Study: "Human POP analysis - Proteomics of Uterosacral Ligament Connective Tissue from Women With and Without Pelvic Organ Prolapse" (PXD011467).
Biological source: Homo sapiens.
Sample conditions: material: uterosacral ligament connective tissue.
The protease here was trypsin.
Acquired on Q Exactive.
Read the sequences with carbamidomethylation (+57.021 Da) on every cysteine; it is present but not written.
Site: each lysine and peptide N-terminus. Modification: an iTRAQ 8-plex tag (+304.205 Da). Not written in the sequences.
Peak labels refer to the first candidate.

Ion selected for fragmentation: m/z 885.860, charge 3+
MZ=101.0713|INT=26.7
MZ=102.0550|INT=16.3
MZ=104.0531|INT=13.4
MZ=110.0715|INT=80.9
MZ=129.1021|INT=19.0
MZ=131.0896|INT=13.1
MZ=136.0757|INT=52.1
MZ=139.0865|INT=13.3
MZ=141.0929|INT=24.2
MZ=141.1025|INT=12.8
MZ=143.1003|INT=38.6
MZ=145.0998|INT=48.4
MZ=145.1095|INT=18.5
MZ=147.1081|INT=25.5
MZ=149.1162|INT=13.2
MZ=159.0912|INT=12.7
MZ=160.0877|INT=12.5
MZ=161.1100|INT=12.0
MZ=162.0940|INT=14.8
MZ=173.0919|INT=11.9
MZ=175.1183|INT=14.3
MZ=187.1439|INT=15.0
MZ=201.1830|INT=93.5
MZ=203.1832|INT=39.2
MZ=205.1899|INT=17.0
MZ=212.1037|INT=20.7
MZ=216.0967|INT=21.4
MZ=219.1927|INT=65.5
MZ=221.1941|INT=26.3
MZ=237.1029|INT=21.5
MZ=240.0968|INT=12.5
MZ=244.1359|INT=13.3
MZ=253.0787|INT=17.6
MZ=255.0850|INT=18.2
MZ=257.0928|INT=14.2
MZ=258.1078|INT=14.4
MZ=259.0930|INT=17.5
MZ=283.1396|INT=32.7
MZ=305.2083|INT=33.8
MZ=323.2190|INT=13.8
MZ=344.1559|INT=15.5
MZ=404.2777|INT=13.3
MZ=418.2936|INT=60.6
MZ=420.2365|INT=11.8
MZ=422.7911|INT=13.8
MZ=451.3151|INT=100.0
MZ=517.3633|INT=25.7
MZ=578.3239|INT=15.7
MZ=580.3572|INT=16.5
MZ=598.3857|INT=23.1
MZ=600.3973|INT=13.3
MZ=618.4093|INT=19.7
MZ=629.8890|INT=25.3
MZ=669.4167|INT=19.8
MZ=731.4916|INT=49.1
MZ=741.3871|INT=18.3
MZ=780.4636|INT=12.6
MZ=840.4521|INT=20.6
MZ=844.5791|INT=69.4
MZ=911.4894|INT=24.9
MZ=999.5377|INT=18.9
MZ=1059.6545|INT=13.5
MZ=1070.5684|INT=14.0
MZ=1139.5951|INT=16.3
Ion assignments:
ion	m/z
y1+	451.32
y2+	598.39
y3+	669.42
y6+	999.54
y7+	1070.57
b1+	418.29
b2+	517.36
b3+	618.41
b4+	731.49
b5+	844.58
b7+	1059.65
y4-H2O+	780.46
b3-H2O+	600.40
int(SQQ)	344.16
imm Q	101.07
imm E	102.06
cleaved tag	305.21
First choice: LVTLISQQATLLASNEAFK
ID confidence: fairly confident, 90%
Not ruled out: -
Backbone bonds with an ion: 11 of 18
Species: Homo sapiens